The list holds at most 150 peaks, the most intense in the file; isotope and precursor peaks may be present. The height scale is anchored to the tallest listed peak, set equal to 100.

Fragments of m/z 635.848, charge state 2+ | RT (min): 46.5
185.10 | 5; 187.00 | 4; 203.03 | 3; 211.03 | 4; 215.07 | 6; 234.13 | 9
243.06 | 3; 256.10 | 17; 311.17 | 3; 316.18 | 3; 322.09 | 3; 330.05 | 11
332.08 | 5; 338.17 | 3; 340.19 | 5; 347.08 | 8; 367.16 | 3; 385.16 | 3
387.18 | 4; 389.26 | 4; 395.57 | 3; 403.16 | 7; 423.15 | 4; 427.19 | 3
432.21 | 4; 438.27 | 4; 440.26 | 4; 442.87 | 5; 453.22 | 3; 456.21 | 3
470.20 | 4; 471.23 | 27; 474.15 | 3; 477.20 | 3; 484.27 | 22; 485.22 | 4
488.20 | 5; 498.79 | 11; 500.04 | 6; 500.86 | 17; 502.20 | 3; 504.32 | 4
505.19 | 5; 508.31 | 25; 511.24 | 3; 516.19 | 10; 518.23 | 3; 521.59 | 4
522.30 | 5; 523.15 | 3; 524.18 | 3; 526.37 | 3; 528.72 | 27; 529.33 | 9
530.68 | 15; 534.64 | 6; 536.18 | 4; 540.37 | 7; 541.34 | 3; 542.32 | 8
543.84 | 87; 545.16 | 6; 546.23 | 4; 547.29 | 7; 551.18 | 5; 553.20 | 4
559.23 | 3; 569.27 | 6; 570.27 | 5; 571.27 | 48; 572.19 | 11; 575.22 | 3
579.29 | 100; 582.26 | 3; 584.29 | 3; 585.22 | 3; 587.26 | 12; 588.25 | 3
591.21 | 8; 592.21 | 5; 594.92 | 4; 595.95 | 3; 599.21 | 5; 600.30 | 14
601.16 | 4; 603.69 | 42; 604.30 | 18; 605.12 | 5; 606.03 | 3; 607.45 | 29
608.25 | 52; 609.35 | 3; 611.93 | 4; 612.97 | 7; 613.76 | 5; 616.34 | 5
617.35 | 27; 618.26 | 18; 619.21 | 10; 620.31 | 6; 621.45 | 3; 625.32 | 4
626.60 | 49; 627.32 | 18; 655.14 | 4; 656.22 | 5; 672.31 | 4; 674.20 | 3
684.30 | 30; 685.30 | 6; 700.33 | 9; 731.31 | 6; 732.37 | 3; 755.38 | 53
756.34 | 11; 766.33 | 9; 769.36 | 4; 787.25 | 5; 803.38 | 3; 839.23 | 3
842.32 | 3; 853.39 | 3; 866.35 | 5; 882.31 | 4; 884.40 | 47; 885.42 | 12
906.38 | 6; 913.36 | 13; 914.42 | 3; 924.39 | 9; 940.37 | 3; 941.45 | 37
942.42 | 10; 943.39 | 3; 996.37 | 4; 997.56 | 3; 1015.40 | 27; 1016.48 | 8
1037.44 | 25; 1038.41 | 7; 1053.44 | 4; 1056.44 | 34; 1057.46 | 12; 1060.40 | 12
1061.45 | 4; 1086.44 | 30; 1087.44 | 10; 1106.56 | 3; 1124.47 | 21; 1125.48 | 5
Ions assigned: b2 = 185.10, y2 = 234.13, b3 = 256.10, y3-NH3 = 330.05, y3 = 347.08, b4 = 387.18, y4 = 484.27, y4 isotope = 485.22, a5 = 488.20, y9 2+ = 508.31, b5 = 516.19, y10 2+ = 543.84, y5-H2O = 553.20, b6-H2O = 569.27, y5 = 571.27, y5 isotope = 572.19, b6 = 587.26, b6 isotope = 588.25, y11 2+ = 600.30, precursor-H2O 2+ = 626.60, y6 = 684.30, y6 isotope = 685.30, b7 = 700.33, y7 = 755.38, y7 isotope = 756.34, b8-H2O = 769.36, b8 = 787.25, y8-H2O = 866.35, y8 = 884.40, y8 isotope = 885.42, b9-H2O = 906.38, b9 = 924.39, y9 = 1015.40, y9 isotope = 1016.48, b10 = 1037.44, b10 isotope = 1038.41, y10 = 1086.44, y10 isotope = 1087.44, b11-H2O = 1106.56, b11 = 1124.47, b11 isotope = 1125.48
Sequence: ALAMEALSHLSK, high, 90%
Monoisotopic mass: 1269.6751 Da | Share of listed intensity explained: 43% | Order not shown by the fragments: none

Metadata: Recorded for this sample: run type: standard; material: synthetic tryptic peptide pool. MS/MS on Orbitrap Fusion ETD, fragmentation by CID. Fragment m/z values are accurate only to about 0.5. These are synthetic peptides, not a digest.